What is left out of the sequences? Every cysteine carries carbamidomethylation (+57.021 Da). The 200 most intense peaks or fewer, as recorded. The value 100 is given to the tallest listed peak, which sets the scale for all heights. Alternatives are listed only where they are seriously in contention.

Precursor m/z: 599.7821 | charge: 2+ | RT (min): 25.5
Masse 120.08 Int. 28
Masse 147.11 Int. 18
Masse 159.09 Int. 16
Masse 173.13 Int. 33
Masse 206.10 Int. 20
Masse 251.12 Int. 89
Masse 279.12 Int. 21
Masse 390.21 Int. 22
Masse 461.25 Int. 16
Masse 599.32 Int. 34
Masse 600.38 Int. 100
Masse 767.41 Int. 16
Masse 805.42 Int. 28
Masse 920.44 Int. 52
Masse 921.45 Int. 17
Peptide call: MFDGSSIAGWK [99%]
Modified residues: none; Molecular formula: C54H79N13O16S; Calculated mass: 1197.5488 Da; Error: +0.7 ppm; Matched intensity: 60%; Cleavages seen: 5 of 10; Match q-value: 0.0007; Order not shown by the fragments: M1-F2, G4-I7, G9-W10
Fragment assignments:
* 120.08 = imm. F
* 147.11 = y(1)
* 159.09 = imm. W
* 251.12 = a(2)
* 279.12 = b(2)
* 390.21 = y(3)
* 461.25 = y(4)
* 805.42 = y(8)
* 920.44 = y(9)
* 921.45 = y(9) M+1

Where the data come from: The sample: material: biological traces on historical clothing; extract: SDS-PAGE single band, trypsin digest. The protease used was trypsin. Recorded on Orbitrap Astral.